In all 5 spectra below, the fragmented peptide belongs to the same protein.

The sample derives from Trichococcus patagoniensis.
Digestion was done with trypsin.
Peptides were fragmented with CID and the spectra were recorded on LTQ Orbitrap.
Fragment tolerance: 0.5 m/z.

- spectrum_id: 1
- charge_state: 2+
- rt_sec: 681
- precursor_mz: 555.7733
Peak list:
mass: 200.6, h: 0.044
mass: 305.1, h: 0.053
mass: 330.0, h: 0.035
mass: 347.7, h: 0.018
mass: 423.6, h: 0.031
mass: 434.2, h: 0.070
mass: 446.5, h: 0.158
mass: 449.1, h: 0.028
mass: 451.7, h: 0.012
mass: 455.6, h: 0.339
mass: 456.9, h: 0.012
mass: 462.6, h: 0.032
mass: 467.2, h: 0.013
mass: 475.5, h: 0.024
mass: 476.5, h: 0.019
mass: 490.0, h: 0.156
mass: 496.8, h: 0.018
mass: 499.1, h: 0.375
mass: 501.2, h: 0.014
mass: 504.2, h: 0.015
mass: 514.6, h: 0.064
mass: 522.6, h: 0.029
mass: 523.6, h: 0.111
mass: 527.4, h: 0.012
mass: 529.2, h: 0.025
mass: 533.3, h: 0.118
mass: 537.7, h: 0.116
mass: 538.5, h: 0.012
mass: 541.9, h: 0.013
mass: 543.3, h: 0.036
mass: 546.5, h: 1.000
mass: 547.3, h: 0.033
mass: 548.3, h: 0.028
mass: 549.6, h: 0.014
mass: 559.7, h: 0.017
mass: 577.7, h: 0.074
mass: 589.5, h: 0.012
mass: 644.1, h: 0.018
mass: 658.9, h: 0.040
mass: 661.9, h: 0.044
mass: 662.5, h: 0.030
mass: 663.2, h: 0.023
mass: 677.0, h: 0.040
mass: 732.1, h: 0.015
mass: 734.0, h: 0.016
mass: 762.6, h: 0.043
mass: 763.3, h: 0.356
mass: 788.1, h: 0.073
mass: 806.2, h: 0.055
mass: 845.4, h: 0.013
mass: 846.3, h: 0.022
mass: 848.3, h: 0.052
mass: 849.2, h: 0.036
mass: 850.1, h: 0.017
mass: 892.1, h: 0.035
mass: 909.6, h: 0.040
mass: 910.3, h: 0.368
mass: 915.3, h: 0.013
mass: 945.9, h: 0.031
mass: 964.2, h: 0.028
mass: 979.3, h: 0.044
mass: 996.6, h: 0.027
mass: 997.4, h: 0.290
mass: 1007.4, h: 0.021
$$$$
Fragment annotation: 305.1 y3 +GTK, 434.2 y4 +E, 533.3 y5 +V, 763.3 y7 +TE, 910.3 y8 +M(+15.99), 455.6 y8(2+), 997.4 y9 +S, 499.1 y9(2+), 449.1 b4, 806.2 b7 +EVE, 964.2 b9 +GT, 446.5 y8-18(2+), 979.3 y9-18, 490.0 y9-18(2+), 330.0 b3-18, 788.1 b7-18, 546.5 precursor-18(2+)
Possible peptides:
1. ISM(+15.99)TEVEGTK | 99%

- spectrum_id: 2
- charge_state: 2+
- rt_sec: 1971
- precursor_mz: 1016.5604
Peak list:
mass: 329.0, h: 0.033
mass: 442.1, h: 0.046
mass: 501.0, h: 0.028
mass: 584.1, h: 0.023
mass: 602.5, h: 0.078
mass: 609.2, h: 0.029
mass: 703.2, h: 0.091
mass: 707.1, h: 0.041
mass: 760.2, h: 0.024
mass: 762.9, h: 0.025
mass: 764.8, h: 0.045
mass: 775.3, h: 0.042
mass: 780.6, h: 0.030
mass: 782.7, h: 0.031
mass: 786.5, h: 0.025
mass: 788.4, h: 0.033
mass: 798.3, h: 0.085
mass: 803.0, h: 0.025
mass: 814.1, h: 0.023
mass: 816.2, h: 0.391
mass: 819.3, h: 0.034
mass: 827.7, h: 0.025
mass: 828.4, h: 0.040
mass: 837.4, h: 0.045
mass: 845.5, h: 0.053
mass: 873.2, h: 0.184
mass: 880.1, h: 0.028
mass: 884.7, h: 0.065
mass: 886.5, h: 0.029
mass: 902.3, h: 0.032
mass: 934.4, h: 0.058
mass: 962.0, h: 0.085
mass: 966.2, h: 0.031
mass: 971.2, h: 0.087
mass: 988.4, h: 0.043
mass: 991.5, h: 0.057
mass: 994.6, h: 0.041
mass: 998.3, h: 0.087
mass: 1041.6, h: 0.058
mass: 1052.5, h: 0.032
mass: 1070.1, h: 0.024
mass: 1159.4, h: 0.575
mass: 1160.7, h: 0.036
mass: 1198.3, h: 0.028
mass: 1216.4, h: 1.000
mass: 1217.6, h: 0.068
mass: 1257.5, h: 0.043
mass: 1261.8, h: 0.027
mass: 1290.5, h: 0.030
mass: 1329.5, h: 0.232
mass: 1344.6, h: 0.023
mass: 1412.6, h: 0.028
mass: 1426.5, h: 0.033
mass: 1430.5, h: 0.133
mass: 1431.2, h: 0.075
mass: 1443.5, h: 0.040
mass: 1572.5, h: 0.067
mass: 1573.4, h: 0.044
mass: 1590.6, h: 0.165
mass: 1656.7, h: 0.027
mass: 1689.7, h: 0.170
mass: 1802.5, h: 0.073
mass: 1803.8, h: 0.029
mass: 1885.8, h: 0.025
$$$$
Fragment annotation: 775.3 y7, 991.5 y9 +SE, 1159.4 y11 +PA, 1216.4 y12 +G, 1329.5 y13 +I, 1430.5 y14 +T, 1590.6 y15 +C(+57.02), 1689.7 y16 +V, 703.2 b6, 816.2 b7 +I, 873.2 b8 +G, 1041.6 b10 +PA, 1257.5 b12 +SE, 1344.6 b13 +S, 1443.5 b14 +V, 1885.8 b18, 1412.6 y14-18, 584.1 b5-18, 798.3 b7-18, 1426.5 b14-17, 1656.7 b16-17, 788.4 a7, 1217.6 y12 iso1
Possible peptides:
1. TKIVC(+57.02)TIGPASESVETLVK | 99%

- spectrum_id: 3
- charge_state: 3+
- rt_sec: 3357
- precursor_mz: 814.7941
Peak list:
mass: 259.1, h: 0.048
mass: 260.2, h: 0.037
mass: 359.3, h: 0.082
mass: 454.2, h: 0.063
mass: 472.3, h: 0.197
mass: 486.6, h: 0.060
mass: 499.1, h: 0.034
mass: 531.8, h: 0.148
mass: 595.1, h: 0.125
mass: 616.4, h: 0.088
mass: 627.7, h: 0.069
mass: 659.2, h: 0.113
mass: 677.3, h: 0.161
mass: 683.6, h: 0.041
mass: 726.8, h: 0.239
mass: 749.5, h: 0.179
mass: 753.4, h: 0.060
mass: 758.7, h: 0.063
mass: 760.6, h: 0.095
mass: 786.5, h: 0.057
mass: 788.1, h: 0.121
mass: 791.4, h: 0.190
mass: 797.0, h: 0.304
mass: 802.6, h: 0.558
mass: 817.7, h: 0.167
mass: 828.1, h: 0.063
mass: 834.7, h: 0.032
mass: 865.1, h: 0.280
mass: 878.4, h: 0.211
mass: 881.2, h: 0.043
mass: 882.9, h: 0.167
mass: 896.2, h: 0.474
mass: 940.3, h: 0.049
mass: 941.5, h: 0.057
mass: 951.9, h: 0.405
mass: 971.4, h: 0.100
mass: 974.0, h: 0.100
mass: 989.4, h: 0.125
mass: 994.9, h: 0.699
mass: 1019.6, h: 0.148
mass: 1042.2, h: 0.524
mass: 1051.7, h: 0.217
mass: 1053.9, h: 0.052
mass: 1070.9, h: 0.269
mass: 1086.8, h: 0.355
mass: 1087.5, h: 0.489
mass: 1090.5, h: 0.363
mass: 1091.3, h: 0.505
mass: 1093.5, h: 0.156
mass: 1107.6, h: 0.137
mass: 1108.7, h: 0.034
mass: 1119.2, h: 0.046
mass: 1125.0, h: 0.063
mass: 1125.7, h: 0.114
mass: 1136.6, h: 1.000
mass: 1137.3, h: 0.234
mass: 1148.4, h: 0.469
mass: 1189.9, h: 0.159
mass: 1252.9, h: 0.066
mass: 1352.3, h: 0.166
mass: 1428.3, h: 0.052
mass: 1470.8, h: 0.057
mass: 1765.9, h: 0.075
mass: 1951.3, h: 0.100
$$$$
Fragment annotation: 359.3 y3 +VLK, 472.3 y4 +L, 989.4 y8, 1090.5 y9 +T, 1189.9 y10 +V, 659.2 y11(2+) +K, 951.9 y17(2+), 994.9 y18(2+) +S, 1051.7 y19(2+) +L, 1087.5 y20(2+) +A, 1136.6 y21(2+) +V, 791.4 y22(3+) +V, 454.2 b5, 941.5 b10, 1125.7 b12 +IA, 627.7 b13(2+) +K, 677.3 b14(2+) +V, 1042.2 b20(2+), 1148.4 b22(2+) +VL, 971.4 y8-18, 1107.6 b12-18, 1108.7 b12-18 iso1
Possible peptides:
1. AVVALSAEEAIAKVTEDC(+57.02)ILVLK | 99%

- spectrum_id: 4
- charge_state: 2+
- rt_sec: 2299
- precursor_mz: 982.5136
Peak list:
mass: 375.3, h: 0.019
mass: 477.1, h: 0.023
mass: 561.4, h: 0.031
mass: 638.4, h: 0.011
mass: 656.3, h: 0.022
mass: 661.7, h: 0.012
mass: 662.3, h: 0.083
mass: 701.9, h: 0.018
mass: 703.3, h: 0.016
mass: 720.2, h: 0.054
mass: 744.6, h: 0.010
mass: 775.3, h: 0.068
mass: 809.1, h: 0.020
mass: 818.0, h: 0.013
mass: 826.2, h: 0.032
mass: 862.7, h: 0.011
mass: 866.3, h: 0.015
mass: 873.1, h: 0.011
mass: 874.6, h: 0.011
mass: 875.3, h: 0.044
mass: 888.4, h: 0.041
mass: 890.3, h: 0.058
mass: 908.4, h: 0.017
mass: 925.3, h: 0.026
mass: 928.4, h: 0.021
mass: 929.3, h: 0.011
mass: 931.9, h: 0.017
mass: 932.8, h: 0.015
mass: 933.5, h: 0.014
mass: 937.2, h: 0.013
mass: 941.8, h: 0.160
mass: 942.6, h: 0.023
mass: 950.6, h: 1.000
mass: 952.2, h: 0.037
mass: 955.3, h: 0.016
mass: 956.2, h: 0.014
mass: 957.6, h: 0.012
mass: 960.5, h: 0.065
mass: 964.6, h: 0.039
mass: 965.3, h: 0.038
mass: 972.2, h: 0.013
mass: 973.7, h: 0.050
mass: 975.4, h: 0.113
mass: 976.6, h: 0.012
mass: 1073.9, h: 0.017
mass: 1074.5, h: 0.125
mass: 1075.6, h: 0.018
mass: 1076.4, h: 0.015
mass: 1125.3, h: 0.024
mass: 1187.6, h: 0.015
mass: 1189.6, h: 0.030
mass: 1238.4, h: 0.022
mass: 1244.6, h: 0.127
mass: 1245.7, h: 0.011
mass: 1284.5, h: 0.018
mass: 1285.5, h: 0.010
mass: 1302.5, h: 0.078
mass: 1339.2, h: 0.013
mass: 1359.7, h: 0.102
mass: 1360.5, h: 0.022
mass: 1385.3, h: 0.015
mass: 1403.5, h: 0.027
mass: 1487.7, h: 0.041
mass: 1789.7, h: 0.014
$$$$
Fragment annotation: 561.4 y5, 662.3 y6 +T, 775.3 y7 +I, 888.4 y8 +L, 975.4 y9 +S, 1074.5 y10 +V, 1244.6 y12 +GI, 1359.7 y13 +D, 1487.7 y14 +K, 477.1 b4, 720.2 b6 +KD, 890.3 b8 +GI, 1189.6 b11 +VSL, 1302.5 b12 +I, 1403.5 b13 +T, 973.7 precursor-18(2+), 976.6 y9 iso1, 1075.6 y10 iso1, 1245.7 y12 iso1, 1360.5 y13 iso1
Possible peptides:
1. TNNM(+15.99)KDGIVSLITGETVR | 99%

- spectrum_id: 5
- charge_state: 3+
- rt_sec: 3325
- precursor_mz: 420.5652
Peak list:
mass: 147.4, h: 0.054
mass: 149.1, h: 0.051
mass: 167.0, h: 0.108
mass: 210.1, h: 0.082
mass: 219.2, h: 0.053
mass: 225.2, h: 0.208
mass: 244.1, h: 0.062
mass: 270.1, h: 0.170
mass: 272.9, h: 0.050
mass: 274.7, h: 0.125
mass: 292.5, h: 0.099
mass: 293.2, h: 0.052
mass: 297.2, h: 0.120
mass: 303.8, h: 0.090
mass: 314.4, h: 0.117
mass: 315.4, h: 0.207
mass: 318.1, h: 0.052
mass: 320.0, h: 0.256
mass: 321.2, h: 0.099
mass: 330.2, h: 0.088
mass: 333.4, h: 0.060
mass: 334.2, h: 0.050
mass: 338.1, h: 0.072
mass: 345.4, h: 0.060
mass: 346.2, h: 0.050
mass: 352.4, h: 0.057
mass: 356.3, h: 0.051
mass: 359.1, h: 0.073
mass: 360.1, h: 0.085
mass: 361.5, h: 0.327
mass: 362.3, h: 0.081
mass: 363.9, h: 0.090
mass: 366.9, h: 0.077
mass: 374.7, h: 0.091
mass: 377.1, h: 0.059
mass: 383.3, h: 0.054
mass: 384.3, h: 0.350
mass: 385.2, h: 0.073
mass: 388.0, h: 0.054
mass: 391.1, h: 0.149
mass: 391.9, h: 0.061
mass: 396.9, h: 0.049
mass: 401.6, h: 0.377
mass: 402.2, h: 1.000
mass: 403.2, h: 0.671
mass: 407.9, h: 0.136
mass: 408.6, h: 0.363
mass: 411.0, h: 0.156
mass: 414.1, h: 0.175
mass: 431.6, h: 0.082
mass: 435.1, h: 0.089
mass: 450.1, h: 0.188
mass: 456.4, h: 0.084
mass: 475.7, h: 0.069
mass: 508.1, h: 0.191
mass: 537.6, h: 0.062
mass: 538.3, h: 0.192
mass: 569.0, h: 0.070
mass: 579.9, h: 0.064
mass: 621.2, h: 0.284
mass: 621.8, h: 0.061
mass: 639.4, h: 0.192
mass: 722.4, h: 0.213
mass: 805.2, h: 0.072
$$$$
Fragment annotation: 391.1 y3 +SER, 538.3 y4 +F, 639.4 y5 +T, 225.2 b2 +SH, 338.1 b3 +I, 219.2 b4(2+) +V, 508.1 b5 +A, 722.4 b7 +IT, 361.5 b7(2+)
Possible peptides:
1. SHIVAITFSER | 99%

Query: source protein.
Pyruvate kinase (C8U37_10753, A0A2T5ILI6).

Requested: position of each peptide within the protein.
TKIVCTIGPASESVETLVK (4-22), TNNMKDGIVSLITGETVR (74-91), ISMTEVEGTK (92-101), SHIVAITFSER (395-405), AVVALSAEEAIAKVTEDCILVLK (491-513).

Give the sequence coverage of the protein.
81 of 585 residues, which is 14%.